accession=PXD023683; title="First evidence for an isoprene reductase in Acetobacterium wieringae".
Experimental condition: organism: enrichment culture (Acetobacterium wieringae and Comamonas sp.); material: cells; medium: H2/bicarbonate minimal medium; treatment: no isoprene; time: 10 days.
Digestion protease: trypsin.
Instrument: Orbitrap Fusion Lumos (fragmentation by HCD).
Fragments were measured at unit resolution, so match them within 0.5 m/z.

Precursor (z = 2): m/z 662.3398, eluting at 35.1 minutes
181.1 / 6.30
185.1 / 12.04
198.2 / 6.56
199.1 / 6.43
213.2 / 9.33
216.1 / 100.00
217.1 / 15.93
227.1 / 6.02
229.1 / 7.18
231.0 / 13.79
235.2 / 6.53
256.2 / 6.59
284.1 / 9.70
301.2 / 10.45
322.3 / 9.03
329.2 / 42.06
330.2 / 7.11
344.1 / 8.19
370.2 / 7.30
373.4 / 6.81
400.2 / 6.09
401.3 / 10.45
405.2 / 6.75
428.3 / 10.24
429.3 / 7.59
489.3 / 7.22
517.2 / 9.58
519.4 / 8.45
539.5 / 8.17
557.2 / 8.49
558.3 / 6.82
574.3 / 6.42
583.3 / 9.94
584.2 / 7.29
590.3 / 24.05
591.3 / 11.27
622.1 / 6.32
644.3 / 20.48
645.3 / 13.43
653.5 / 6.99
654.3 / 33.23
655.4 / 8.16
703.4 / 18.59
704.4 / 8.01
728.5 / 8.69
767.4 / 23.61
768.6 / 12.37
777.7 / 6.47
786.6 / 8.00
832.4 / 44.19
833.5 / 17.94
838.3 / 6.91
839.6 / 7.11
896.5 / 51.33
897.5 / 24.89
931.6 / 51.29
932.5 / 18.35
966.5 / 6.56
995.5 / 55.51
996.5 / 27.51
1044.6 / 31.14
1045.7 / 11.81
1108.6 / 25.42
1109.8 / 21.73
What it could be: {"SQIVEIANM(+15.99)FR": "99%"}
PTMs: oxidation on M9; Chemical formula: C57H94N16O18S; Calculated monoisotopic mass: 1322.6653 Da; Precursor error: -0.2 ppm; Bond coverage: 7 of 10; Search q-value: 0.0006; Stretches of unproven order: S1-Q2, N8-M9, F10-R11
What each peak is: b(2)-18 = 198.2, b(2) = 216.1, a(3) = 301.2, y(2) = 322.3, b(3) = 329.2, b(4) = 428.3, y(8)-18^2+ = 489.3, b(5) = 557.2, y(4) = 583.3, y(5) = 654.3, y(5) iso1 = 655.4, y(6) = 767.4, y(6) iso1 = 768.6, y(7) = 896.5, y(7) iso1 = 897.5, y(8) = 995.5, y(8) iso1 = 996.5, y(9) = 1108.6, y(9) iso1 = 1109.8